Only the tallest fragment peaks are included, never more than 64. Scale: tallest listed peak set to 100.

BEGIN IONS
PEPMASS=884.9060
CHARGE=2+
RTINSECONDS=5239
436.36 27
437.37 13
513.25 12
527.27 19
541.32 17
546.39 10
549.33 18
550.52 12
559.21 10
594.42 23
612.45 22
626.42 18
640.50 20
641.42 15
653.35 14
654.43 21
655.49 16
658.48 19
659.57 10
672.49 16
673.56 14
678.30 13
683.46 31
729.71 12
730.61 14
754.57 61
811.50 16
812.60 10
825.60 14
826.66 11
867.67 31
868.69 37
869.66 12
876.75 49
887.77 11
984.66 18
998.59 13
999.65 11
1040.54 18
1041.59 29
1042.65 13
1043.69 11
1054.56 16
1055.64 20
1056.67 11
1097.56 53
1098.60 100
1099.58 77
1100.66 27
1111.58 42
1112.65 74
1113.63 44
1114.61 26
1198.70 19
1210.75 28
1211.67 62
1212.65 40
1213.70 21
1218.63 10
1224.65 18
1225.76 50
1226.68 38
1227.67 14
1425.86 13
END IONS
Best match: GC[+71.0371]ITIIGGGDTATC[+57.0215]C[+57.0215]AK
Confidence: 0.35
Alternatives: none of these (0.65)
Annotation:
- y11, 1097.56
- prec-17^2, 876.75
- b11-18, 1041.59
- y12, 1210.75
- b6-18, 654.43
- y11^2, 549.33
- y10, 1040.54
- b5-18, 541.32
- y7, 811.50
- b6, 672.49
- b11-18 iso1, 1042.65
- y7 iso1, 812.60
- b5, 559.21

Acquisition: Organism of origin: Homo sapiens. 100 µg protein extract separated on 10% SDS-PAGE; each lane cut into 22 bands, in-gel trypsin digestion; label-free LC-MS/MS on LTQ or LTQ Orbitrap Velos. Sample details: material: carotid atherosclerotic plaque tissue; clinical group: carotid atherosclerosis; method: SDS-PAGE in-gel tryptic digest, label-free LC-MS/MS; fraction: gel band 12. Peptides were produced with trypsin as the protease. The fragmentation method was CID. Fragment tolerance: 0.5 m/z.